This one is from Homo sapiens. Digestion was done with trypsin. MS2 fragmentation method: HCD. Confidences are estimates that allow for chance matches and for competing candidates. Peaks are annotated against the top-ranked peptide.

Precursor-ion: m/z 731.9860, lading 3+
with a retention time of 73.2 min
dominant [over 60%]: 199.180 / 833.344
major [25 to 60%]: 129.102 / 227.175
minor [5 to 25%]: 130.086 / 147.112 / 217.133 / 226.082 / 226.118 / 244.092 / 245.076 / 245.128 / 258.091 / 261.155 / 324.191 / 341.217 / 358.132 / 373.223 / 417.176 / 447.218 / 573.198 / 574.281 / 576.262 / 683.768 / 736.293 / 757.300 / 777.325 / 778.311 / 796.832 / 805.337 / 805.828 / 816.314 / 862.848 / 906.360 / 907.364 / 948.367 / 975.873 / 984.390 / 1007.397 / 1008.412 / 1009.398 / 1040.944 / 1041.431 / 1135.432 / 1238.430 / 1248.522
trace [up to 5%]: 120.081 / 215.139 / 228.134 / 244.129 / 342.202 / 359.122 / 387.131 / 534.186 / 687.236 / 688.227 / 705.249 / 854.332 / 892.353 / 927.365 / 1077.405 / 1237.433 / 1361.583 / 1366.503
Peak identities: 147.112: y1 | 261.155: y2 | 447.218: y4 | 576.262: y5 | 736.293: y6 | 833.344: y7 | 417.176: y7^2 | 948.367: y8 | 1077.405: y9 | 1237.433: y10 | 805.337: y13^2 | 862.848: y14^2 | 927.365: y15^2 | 984.390: y16^2 | 1040.944: y17^2 | 227.175: b2 | 341.217: b3 | 1361.583: b11 | 129.102: y1-H2O | 130.086: y1-NH3 | 244.129: y2-NH3 | 816.314: y7-NH3 | 854.332: y14-NH3^2 | 975.873: y16-NH3^2 | 324.191: b3-NH3 | 199.180: a2 | 217.133: internal-PF-CO | 226.082: internal-NE-H2O | 228.134: internal-LN | 244.092: internal-NE | 245.076: internal-EN(+0.98) | 245.128: internal-PF | 258.091: internal-PC(+57.02) | 359.122: internal-NEN(+0.98) | 373.223: internal-PFK | 387.131: internal-PC(+57.02)E | 573.198: internal-PC(+57.02)EGE | 687.236: internal-PC(+57.02)EGEN | 777.325: internal-PFKC(+57.02)ED | 120.081: immonium F
Best candidate: LLNEN(+0.98)PFKC(+57.02)EDPC(+57.02)EGENK, 0.98
Modified residues: deamidation on N5, carbamidomethylation on C9 and carbamidomethylation on C13 | Elemental formula: C91H140N24O35S2 | Cleavages seen: 14 of 17 | Organism: Homo sapiens | Measured neutral mass: 2192.936 Da